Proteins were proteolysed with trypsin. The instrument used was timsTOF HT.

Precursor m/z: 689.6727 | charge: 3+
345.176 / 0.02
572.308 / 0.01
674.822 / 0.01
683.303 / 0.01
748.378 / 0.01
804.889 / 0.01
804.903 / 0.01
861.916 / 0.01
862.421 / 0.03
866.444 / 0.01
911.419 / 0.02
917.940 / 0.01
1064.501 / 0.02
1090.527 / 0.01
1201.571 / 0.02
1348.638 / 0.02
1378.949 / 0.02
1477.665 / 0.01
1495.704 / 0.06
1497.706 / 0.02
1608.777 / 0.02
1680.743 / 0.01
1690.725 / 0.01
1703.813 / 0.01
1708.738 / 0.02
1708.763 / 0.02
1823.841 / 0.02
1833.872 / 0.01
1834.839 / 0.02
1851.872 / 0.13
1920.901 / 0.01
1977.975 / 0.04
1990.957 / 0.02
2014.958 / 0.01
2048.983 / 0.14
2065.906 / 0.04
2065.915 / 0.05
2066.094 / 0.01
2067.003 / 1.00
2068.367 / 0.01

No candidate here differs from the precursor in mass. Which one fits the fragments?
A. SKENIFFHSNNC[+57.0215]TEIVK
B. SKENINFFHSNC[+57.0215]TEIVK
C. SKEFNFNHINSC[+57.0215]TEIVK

A, SKENIFFHSNNC[+57.0215]TEIVK. b and y ions matched to peaks: 16 for A, 10 for B and 6 for C.

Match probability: 0.99
Explained peaks: b3 = 345.176; b5 = 572.308; y11^2 = 674.822; y13^2 = 804.889; y14^2 = 861.916; b7 = 866.444; b15^2 = 911.419; y15-NH3^2 = 917.940; y9 = 1064.501; b9 = 1090.527; y10 = 1201.571; y11 = 1348.638; y12-H2O = 1477.665; y12 = 1495.704; y13 = 1608.777; a14 = 1680.743; b14-H2O = 1690.725; b14 = 1708.738; y15-H2O = 1833.872; y15-NH3 = 1834.839; y15 = 1851.872; b16 = 1920.901; precursor = 2067.003